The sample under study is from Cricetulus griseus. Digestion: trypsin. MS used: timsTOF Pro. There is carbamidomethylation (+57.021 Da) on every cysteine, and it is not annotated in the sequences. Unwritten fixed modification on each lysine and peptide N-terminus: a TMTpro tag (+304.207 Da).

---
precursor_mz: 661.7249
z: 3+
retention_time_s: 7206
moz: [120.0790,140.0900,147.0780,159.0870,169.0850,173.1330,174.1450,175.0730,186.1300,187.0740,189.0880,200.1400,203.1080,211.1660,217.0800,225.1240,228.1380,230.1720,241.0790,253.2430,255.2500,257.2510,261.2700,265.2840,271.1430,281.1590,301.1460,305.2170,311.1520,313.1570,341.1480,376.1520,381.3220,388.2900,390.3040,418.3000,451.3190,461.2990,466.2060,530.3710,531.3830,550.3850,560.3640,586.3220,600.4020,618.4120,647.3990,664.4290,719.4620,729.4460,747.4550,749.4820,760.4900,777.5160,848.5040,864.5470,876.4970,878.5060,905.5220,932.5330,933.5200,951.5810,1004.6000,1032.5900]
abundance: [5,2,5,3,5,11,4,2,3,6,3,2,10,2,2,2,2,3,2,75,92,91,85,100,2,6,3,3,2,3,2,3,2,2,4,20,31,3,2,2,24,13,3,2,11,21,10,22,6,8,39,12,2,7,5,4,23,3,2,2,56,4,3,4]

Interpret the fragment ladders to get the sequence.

Charge 3+ and m/z 661.7249 put the neutral mass of the precursor at 1982.153 Da.

y series, reading in from the C-terminus, initial value water plus a proton (19.018):
y1 451.3190: +432.3012 = K(+304.21)
y2 550.3850: +99.0660 = V
y3 664.4290: +114.0440 = N
y4 777.5160: +113.0870 = L/I
y5 864.5470: +87.0310 = S
y6 951.5810: +87.0340 = S
Difference between MH+ and the last y ion: 1031.58 = an open gap

Here is the b series, read from the N-terminus and starting from a proton (1.007):
b1 418.3000: +417.2927 = L/I with the terminal +304.21
b2 531.3830: +113.0830 = L/I
b3 618.4120: +87.0290 = S
b4 747.4550: +129.0430 = E
b5 876.4970: +129.0420 = E
b6 933.5200: +57.0230 = G
b7 1032.5900: +99.0700 = V

Peptide: LISEEGVSSLNVK | calculated mass: 1982.155 Da. Telling L from I takes more than these masses.

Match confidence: 99%
Assigned peaks: 390.3040 [a1], 418.3000 [b1], 451.3190 [y1], 531.3830 [b2], 550.3850 [y2], 600.4020 [b3-18], 618.4120 [b3], 647.3990 [y3-17], 664.4290 [y3], 719.4620 [a4], 729.4460 [b4-18], 747.4550 [b4], 760.4900 [y4-17], 777.5160 [y4], 848.5040 [a5], 864.5470 [y5], 876.4970 [b5], 905.5220 [a6], 933.5200 [b6], 951.5810 [y6], 1004.6000 [a7], 1032.5900 [b7]